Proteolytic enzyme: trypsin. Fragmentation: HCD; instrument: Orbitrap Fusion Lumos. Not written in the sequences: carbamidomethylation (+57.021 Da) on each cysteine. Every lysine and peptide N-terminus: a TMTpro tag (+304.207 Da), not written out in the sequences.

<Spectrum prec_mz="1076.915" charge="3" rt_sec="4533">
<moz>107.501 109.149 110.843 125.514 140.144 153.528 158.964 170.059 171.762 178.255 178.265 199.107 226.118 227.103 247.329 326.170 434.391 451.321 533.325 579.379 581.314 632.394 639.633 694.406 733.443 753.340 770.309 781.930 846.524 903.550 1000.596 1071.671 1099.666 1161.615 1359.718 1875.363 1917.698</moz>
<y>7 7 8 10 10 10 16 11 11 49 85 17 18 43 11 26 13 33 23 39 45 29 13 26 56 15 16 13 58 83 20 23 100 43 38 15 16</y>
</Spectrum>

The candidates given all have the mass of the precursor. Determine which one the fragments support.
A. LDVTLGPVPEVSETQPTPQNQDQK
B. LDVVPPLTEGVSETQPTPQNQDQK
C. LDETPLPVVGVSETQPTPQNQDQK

A (LDVTLGPVPEVSETQPTPQNQDQK).

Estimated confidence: very high
Peaks accounted for: 199.107 (PT internal) | 226.118 (QP internal) | 227.103 (PE internal) | 326.170 (VPE internal) | 451.321 (y1) | 533.325 (b2) | 579.379 (y2) | 581.314 (y7^2+) | 632.394 (b3) | 694.406 (y3) | 733.443 (b4) | 846.524 (b5) | 903.550 (b6) | 1000.596 (b7) | 1071.671 (a8) | 1099.666 (b8) | 1161.615 (y7) | 1359.718 (y9)